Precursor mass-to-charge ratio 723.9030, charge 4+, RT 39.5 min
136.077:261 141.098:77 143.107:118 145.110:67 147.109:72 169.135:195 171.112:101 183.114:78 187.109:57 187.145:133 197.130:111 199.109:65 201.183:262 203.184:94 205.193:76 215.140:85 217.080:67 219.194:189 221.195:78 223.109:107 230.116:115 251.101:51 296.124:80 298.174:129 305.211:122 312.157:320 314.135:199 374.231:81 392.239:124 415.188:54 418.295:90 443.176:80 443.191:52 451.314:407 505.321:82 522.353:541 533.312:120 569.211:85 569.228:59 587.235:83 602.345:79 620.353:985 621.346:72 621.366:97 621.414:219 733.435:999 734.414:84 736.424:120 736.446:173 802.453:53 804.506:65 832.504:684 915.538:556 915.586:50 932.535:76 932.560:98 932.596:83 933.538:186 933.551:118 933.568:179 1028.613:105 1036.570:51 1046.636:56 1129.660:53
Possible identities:
* [iTRAQ8plex]-SLDLVTLTQVPTDEGSPVDVAK[iTRAQ8plex] (near certain)
Molecular formula: C113[13C]14H214N30[15N]2O43; Calculated monoisotopic mass: 2891.5953 Da; Intensity explained: 59%; Backbone bonds with an ion: 12 of 21; Source protein: Protein KAKU4 (Ahy_B08g089639, A0A444XYE4); Position in protein: 211-232; Neutral mass: 2891.583 Da; Residues the ladder does not order: T8-S16, P17-V18
Annotation: 171.112: internal VA; 217.080: internal TD; 296.124: internal PTD-H2O; 298.174: internal VPT; 305.211: cleaved tag; 314.135: internal PTD; 392.239: b_1; 443.176: internal PTDE; 451.314: y_1; 505.321: b_2; 522.353: y_2; 602.345: b_3-H2O; 620.353: b_3; 621.414: y_3; 733.435: b_4; 736.446: y_4; 804.506: a_5; 832.504: b_5; 915.538: b_6-H2O; 932.560: y_6; 933.551: b_6; 1028.613: b_7-H2O; 1046.636: b_7; 1129.660: b_8-H2O

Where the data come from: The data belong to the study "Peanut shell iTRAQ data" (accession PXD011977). The sample is from Arachis hypogaea. Digested with trypsin. Run on TripleTOF 5600.